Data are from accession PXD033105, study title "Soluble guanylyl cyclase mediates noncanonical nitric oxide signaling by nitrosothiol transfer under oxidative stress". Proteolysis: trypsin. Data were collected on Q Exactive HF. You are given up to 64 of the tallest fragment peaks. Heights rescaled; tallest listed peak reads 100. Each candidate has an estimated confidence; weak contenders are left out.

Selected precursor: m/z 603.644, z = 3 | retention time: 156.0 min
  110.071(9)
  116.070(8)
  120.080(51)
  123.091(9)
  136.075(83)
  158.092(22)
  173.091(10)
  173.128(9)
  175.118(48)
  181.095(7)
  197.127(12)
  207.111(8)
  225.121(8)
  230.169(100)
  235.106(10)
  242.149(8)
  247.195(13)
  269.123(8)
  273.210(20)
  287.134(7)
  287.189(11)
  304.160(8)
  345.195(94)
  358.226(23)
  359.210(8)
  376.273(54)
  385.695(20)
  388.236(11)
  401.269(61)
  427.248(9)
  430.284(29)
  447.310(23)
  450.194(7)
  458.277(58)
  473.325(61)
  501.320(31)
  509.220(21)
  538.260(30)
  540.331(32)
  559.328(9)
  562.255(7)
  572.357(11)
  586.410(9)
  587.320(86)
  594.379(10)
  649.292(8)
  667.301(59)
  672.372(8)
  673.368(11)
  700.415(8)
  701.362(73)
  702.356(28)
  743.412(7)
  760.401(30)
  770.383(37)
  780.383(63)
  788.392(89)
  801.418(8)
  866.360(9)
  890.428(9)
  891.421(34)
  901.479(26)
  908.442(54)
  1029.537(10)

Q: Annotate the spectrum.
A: 175.118 = y1 +R | 304.160 = y2 +E | 538.260 = y4 +AY | 667.301 = y5 +E | 780.383 = y6 +I | 908.442 = y7 +Q | 345.195 = b1 +(tmt)-D | 458.277 = b2 +L | 587.320 = b3 +E | 701.362 = b4 +N | 788.392 = b5 +S | 901.479 = b6 +L | 1029.537 = b7 +Q | 158.092 = y1-NH3 | 287.134 = y2-NH3 | 450.194 = y3-NH3 | 649.292 = y5-H2O | 890.428 = y7-H2O | 891.421 = y7-NH3 | 770.383 = b5-H2O | 430.284 = a2 | 559.328 = a3 | 673.368 = a4 | 760.401 = a5 | 207.111 = AY-CO internal | 235.106 = AY internal | 242.149 = LQ internal | 136.075 = Y immonium | 230.169 = whole tag

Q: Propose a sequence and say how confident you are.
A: (tmt)-DLENSLQIEAYER
Probability: 0.99

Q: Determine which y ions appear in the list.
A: y1, y2, y4, y5, y6 and y7.

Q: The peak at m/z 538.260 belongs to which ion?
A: The peak at m/z 538.260 is assigned to y4, which represents the last 4 residues (AYER), charge 1+.